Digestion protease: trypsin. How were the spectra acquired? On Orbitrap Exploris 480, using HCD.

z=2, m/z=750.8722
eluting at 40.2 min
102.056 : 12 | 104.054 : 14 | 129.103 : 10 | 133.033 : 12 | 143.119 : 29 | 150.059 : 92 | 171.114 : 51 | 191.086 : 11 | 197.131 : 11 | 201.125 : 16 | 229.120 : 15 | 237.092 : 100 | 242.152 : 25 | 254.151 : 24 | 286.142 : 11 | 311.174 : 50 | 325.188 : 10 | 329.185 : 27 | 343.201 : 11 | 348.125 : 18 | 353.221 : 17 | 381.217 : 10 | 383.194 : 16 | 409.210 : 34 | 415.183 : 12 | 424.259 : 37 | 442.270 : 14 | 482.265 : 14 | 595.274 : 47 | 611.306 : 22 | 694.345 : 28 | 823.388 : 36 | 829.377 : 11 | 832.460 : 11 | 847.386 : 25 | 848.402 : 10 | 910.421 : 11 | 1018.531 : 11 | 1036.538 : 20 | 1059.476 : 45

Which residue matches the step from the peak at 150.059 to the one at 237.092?
With a residue mass of 87.032, serine (S) matches the gap of 87.033.

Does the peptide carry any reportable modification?
Modifications to report: none.

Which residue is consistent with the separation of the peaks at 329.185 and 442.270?
The gap is 113.085, which matches leucine or isoleucine (L/I), residue mass 113.084.

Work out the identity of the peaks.
  150.06 y1 +M
  237.09 y2 +S
  847.39 y8
  1059.48 y10 +PD
  171.11 b2 +AV
  242.15 b3 +A
  329.19 b4 +S
  442.27 b5 +L
  1036.54 b11
  348.13 y3-H2O
  829.38 y8-H2O
  311.17 b4-H2O
  424.26 b5-H2O
  832.46 b9-H2O
  1018.53 b11-H2O
  143.12 a2
  197.13 int PV
  201.13 int SL
  229.12 int EV
  254.15 int PVG
  286.14 int VGE
  383.19 int PVGE
  409.21 int PDPV
  415.18 int GEVE
  482.27 int PVGEV
  595.27 int PDPVGE
  611.31 int PVGEVE
  102.06 immonium E
  104.05 immonium M

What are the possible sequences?
AVASLPDPVGEVESM (very strong, 99%)

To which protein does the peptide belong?
Gamma-glutamyl phosphate reductase (proA, A0A1M6FHS5, Desulfofundulus thermosubterraneus), residues 89 to 103.